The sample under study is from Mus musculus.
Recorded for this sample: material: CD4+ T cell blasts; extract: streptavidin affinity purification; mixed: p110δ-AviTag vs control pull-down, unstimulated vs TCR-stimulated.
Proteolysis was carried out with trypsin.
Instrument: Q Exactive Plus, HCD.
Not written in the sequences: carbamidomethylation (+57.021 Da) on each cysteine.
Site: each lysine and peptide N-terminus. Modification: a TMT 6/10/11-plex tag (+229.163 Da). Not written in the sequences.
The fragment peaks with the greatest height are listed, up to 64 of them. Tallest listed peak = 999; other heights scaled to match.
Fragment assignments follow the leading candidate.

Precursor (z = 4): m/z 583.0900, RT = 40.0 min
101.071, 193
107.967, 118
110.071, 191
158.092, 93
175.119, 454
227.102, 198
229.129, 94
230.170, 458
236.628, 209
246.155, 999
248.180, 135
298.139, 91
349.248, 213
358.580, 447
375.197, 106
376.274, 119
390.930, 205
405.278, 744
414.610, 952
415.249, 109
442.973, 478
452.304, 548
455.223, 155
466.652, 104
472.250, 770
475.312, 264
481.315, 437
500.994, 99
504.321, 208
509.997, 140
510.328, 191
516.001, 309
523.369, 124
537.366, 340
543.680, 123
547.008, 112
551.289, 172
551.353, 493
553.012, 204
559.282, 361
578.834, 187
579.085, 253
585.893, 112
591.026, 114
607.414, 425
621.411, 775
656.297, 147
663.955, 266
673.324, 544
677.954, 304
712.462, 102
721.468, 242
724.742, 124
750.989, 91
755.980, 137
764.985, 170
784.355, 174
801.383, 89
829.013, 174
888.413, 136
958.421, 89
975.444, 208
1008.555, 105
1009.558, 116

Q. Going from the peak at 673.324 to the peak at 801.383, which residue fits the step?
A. Between the peaks lies a gap of 128.059, matching glutamine (Q), for which the residue mass is 128.059.

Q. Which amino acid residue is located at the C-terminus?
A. That is arginine (R).

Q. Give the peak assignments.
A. 175.119 is y1 +R | 246.155 is y2 +A | 375.197 is y3 +E | 472.250 is y4 +P | 236.628 is y4^2+ | 559.282 is y5 +S | 673.324 is y6 +N | 801.383 is y7 +Q | 888.413 is y8 +S | 975.444 is y9 +S | 537.366 is b3^2+ +KKE | 358.580 is b3^3+ | 585.893 is b4^2+ +P | 390.930 is b4^3+ | 621.411 is b5^2+ +A | 414.610 is b5^3+ | 677.954 is b6^2+ +I | 452.304 is b6^3+ | 721.468 is b7^2+ +S | 481.315 is b7^3+ | 764.985 is b8^2+ +S | 510.328 is b8^3+ | 829.013 is b9^2+ +Q | 553.012 is b9^3+ | 591.026 is b10^3+ +N | 158.092 is y1-NH3 | 229.129 is y2-NH3 | 455.223 is y4-NH3 | 656.297 is y6-NH3 | 784.355 is y7-NH3 | 958.421 is y9-NH3 | 712.462 is b7-H2O^2+ | 755.980 is b8-H2O^2+ | 578.834 is precursor-NH3^4+ | 227.102 is int. EP | 298.139 is int. EPA | 101.071 is Q immonium | 230.170 is tag ion | 579.085 is precursor-NH3^4+ iso1

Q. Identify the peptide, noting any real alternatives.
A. KKEPAISSQNSPEAR
Assignment confidence: almost certain